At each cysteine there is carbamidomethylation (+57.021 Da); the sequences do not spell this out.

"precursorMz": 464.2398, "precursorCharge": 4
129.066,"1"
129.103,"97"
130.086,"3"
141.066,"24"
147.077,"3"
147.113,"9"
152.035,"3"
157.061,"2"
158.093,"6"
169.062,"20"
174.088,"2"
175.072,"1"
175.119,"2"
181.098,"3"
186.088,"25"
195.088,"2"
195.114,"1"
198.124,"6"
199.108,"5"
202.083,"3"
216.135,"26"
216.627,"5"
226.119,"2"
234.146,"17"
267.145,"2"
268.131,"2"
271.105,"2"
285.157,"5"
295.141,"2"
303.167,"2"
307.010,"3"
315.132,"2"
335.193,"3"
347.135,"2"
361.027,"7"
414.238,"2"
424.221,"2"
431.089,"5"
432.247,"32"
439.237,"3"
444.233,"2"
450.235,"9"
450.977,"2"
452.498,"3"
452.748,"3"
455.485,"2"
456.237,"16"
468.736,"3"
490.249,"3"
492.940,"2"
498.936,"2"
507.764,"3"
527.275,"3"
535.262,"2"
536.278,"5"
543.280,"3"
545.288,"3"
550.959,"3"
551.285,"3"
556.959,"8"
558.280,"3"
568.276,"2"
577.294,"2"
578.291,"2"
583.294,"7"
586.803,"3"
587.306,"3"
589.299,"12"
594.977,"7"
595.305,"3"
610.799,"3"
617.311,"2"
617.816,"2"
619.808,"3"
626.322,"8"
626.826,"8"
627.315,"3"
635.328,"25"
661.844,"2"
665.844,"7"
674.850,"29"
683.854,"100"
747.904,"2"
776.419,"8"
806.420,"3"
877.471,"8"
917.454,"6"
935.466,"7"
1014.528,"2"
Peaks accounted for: 129.103: y1-H2O, 130.086: y1-NH3, 147.077: internal-SS-CO, 147.113: y1, 157.061: internal-SS-H2O, 158.093: a2, 169.062: b2-NH3, 174.088: internal-NS-CO, 175.072: internal-SS, 181.098: internal-PT-H2O, 186.088: b2, 195.088: internal-GH, 195.114: internal-PP, 199.108: internal-PT, 202.083: internal-NS, 216.135: y2-H2O, 216.627: y4²⁺, 234.146: y2, 285.157: internal-SSK-H2O, 303.167: internal-SSK, 335.193: y3, 414.238: y4-H2O, 432.247: y4, 439.237: y8²⁺, 456.237: y13³⁺, 498.936: y14³⁺, 507.764: y9²⁺, 527.275: y10-H2O²⁺, 536.278: y10²⁺, 543.280: y5-H2O, 556.959: y16³⁺, 568.276: b6-NH3, 578.291: y11-NH3²⁺, 586.803: y11²⁺, 587.306: y11²⁺ isotope, 594.977: y17³⁺, 626.322: y12-H2O²⁺, 626.826: y12-H2O²⁺ isotope, 635.328: y12²⁺, 674.850: y13-H2O²⁺, 683.854: y13²⁺, 747.904: y14²⁺, 776.419: y7, 877.471: y8, 1014.528: y9
Proposed sequence: ANSSKPPTGHTSKEPTSK (near certain, 99%)
Mods: none
Formula: C77H128N24O29
Bond coverage: 14 of 17
Protein's organism: Mus musculus
Neutral mass: 1852.930 Da
Residues the ladder does not order: S12-E14

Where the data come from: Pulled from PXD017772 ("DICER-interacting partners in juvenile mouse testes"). Material from Mus musculus was analysed. Experimental condition: material: testis lysate; time: 17-18 days postpartum; treatment: anti-DICER immunoprecipitation; extract: immunoprecipitate, on-bead trypsin digest. The digestion used trypsin. Instrument: Q Exactive HF-X, HCD.